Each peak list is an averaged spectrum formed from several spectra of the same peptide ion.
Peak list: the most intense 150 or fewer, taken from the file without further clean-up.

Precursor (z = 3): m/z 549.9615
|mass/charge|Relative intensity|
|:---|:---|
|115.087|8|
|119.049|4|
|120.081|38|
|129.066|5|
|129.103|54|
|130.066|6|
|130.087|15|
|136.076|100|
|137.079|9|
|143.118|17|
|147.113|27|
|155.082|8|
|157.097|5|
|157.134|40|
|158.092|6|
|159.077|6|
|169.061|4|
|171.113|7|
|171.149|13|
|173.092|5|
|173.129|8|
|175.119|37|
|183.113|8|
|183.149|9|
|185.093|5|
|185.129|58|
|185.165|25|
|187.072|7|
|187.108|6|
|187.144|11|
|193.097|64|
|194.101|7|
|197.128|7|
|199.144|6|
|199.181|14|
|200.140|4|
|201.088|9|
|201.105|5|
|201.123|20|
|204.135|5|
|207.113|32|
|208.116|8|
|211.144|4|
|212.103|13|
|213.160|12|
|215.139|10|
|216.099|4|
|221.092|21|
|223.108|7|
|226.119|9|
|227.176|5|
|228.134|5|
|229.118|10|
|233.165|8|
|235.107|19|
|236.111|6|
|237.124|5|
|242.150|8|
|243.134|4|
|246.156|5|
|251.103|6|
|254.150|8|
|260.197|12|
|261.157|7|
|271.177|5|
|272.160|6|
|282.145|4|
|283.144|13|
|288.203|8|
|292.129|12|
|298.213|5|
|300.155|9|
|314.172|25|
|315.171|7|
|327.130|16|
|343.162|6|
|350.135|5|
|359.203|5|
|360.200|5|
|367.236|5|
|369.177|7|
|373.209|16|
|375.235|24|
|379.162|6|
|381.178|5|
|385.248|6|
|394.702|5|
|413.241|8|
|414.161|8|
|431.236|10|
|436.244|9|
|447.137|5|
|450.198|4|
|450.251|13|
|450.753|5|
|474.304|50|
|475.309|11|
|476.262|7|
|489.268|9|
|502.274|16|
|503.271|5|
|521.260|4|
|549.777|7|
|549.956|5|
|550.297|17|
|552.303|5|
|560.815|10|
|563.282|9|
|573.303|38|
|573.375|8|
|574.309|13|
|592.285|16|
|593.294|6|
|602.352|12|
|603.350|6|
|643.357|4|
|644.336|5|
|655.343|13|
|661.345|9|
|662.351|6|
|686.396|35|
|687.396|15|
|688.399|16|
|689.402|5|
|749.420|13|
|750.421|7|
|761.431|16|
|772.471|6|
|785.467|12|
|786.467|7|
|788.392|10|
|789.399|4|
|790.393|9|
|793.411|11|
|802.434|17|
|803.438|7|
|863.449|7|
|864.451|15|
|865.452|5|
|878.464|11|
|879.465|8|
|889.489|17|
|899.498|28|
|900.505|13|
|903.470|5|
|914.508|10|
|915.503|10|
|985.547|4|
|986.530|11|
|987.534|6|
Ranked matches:
1. IASYQVSPNDVVSIR	near certain, 99%
Mods: none
Formula: C72H118N20O24
Monoisotopic mass: 1646.8628 Da
Matched intensity: 30%
Bond coverage: 11 of 14
Fragment annotation:
y1 175.119
y2 288.203
y3 375.235
y4 474.304
y5 573.375
y6 688.399
y8 899.498
y8^2 450.251
y9 986.530
b2 185.129
b3 272.160
b5 563.282
y1-17 158.092
y2-17 271.177
b3-18 254.150
b6-18 644.336
a2 157.134
parent^3 549.956
DVV internal 314.172
QVS internal 315.171
PND internal 327.130
SYQ internal 379.162
SPND internal 414.161
ASYQ internal 450.198
immonium Y 136.076
immonium Y iso1 137.079
y8^2 iso1 450.753
y4 iso1 475.309
y6 iso1 689.402
y8 iso1 900.505
y9 iso1 987.534

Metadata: The sample analysed here came from Escherichia coli. Fragmentation used: HCD.